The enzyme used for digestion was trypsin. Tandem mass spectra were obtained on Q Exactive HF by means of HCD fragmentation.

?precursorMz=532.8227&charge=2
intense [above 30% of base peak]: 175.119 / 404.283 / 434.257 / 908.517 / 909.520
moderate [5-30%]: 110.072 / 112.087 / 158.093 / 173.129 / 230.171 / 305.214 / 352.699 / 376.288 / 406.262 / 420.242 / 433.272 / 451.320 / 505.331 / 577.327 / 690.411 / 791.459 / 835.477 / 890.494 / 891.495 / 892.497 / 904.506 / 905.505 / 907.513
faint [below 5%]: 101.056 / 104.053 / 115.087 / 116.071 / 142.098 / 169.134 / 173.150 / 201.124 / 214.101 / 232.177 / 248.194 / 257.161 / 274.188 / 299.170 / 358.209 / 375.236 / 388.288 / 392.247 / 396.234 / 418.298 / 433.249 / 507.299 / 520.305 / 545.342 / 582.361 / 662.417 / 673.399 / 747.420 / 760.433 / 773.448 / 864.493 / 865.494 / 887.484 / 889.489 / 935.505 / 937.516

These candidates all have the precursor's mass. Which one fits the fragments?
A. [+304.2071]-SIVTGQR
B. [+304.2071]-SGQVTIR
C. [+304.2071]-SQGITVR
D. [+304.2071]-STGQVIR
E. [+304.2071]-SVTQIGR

Choice C, [+304.2071]-SQGITVR.

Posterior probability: 0.99
Peak assignments:
175.119: y1+
274.188: y2+
375.236: y3+
545.342: y5+
673.399: y6+
392.247: b1+
520.305: b2+
577.327: b3+
690.411: b4+
791.459: b5+
158.093: y1-NH3+
257.161: y2-NH3+
358.209: y3-NH3+
773.448: b5-H2O+
662.417: a4+
112.087: immonium R-NH3
305.214: cleaved tag